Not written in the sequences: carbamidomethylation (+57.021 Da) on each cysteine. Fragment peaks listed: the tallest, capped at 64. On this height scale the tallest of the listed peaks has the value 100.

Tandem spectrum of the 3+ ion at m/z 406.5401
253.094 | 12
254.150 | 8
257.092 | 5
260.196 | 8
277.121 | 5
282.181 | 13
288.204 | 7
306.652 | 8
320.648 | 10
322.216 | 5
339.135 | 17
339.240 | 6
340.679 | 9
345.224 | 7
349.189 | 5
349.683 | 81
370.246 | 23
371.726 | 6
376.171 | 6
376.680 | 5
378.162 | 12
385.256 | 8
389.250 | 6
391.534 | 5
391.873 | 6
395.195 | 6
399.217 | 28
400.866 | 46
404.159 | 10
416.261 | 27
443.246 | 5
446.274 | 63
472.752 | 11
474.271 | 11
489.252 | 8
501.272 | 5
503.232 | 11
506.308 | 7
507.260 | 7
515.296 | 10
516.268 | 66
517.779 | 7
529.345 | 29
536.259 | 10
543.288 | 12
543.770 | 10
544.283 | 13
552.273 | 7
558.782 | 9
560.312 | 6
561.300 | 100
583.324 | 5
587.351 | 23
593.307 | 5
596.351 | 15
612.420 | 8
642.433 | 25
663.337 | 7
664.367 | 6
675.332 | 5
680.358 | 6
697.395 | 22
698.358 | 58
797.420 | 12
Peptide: WSFVHN[Deamidated]GTLR
Reliability: 99%
Close rivals: nothing close
Molecular formula: C56H80N16O15; Calculated mass: 1216.5989 Da; Intensity explained: 53%; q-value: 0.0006; Neutral mass: 1216.598 Da; Order not fixed by the main ion series: L9-R10
Peak assignments: internal HN[Deamidated] 253.094, y2 288.204, y6-H2O 2+ 340.679, y6 2+ 349.683, b6-NH3 2+ 378.162, y3 389.250, y7 2+ 399.217, precursor-NH3 3+ 400.866, y4 446.274, y8 2+ 472.752, y9-H2O 2+ 507.260, y9 2+ 516.268, y5-H2O 543.288, y5 561.300, y6 698.358, y7 797.420

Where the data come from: The biological source of the sample is Myxococcus xanthus DK 1622. The sample: strain: DK1622 background; material: cells. Protease used: trypsin. Instrument: Orbitrap Exploris 480, HCD.